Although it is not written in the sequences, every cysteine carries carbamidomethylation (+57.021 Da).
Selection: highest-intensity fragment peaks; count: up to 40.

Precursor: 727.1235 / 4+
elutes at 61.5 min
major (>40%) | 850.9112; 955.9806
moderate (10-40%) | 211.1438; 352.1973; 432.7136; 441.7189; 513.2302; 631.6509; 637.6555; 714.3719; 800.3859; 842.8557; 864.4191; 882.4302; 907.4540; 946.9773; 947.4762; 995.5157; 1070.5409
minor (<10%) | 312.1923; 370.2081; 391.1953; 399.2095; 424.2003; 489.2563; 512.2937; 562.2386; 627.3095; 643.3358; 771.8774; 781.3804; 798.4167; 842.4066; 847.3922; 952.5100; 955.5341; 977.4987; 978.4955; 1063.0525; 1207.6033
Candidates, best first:
1) SPEAQPK(carb)TLPLTGSTFHDQIAMLSHR | moderate
2) (carb)-SPEAQPKTLPLTGSTFHDQIAMLSHR | very weak
Too few site-determining ions to place the modification firmly.
Protein match: Double-stranded RNA-specific adenosine deaminase (ADAR, P55265)
Residues: 825-850
Neutral mass: 2904.465 Da
Assigned peaks for the first candidate:
ion	m/z
internal LP	211.1438
internal TLP	312.1923
internal PK(carb)T-18	352.1973
internal PK(carb)T	370.2081
b7^2+	391.1953
y3	399.2095
b8-18^2+	432.7136
b8^2+	441.7189
b9-18^2+	489.2563
y4	512.2937
b5	513.2302
y17^3+	637.6555
y5	643.3358
y6	714.3719
y13^2+	771.8774
b7	781.3804
y21^3+	798.4167
y14^2+	800.3859
y15-17^2+	842.4066
y15^2+	850.9112
b8-18	864.4191
b8	882.4302
y16^2+	907.4540
y17-18^2+	946.9773
y17-18^2+ iso1	947.4762
y17^2+	955.9806
b9-18	977.4987
b9-17	978.4955
b9	995.5157
y19^2+	1063.0525
y9	1070.5409
y10	1207.6033

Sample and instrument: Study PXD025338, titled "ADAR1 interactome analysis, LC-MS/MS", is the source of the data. This one is from Homo sapiens. Experimental condition: strain: HEK-293T; material: cells. The digestion used trypsin. Instrument: Q Exactive, HCD.